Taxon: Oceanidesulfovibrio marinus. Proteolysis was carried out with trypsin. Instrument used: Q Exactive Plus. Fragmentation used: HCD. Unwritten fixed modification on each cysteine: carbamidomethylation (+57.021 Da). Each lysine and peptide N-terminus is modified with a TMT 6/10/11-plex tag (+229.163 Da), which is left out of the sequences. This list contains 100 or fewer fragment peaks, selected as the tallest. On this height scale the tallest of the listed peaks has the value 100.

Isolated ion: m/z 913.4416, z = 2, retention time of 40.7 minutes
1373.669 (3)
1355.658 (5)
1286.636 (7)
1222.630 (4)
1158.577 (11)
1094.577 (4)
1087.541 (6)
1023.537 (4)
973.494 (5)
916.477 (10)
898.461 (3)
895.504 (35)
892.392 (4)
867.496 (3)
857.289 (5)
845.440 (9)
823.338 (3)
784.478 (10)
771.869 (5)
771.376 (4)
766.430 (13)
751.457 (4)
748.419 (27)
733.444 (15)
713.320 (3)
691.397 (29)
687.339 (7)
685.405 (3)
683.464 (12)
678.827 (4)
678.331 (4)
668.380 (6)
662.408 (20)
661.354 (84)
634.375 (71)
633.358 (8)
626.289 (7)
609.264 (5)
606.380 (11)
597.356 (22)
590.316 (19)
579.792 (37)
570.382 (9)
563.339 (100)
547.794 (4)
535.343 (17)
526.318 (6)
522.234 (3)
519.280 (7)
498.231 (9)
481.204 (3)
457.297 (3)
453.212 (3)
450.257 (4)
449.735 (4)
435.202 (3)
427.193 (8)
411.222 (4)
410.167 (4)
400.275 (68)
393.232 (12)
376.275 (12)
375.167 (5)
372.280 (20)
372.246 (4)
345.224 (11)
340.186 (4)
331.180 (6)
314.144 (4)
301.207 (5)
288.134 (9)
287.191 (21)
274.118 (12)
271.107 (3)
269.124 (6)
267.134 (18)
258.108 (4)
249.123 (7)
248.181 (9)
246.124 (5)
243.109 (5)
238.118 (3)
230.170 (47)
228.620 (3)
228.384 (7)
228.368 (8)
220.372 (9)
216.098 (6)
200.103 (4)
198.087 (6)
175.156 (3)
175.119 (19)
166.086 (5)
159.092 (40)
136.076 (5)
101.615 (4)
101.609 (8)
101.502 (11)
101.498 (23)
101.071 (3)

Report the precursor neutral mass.
The expression (m/z − 1.00728) × 2 evaluates to 1824.869 Da.

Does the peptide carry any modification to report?
Yes, list oxidation on M3.

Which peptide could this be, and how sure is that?
1. AAM(+15.99)AAPSAGNAQSWTF	secure, 99%

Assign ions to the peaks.
661.35 -> b5; 230.17 -> cleaved tag; 159.09 -> W immonium; 597.36 -> b5-CH4SO; 590.32 -> b4; 267.13 -> y2; 1158.58 -> b11; 916.48 -> b8; 845.44 -> b7; 498.23 -> internal PSAGNA; 427.19 -> internal PSAGN; 633.36 -> a5; 1286.64 -> b12; 249.12 -> y2-H2O; 519.28 -> b3; 1087.54 -> b10; 198.09 -> internal SAG-H2O; 216.10 -> internal SAG; 526.32 -> b4-CH4SO; 375.17 -> internal SWT; 973.49 -> b9; 166.09 -> y1; 243.11 -> internal AGN; 301.21 -> b1; 1355.66 -> b13-H2O; 892.39 -> y8-H2O; 372.25 -> b2; 1023.54 -> b10-CH4SO; 1222.63 -> b12-CH4SO; 314.14 -> internal NAQ; 1094.58 -> b11-CH4SO; 101.07 -> Q immonium; 1373.67 -> b13; 522.23 -> y4-H2O; 435.20 -> y3-H2O; 453.21 -> y3; 898.46 -> b8-H2O

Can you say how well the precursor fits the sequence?
By calculation the m/z is 913.4407, which means an error of +1.0 ppm.

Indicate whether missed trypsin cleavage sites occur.
It has none.

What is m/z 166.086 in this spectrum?
m/z 166.086 represents y1, namely the last residue (F), charge 1+.

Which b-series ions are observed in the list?
b1, b2, b3, b4, b5, b7, b8, b9, b10, b11, b12 and b13.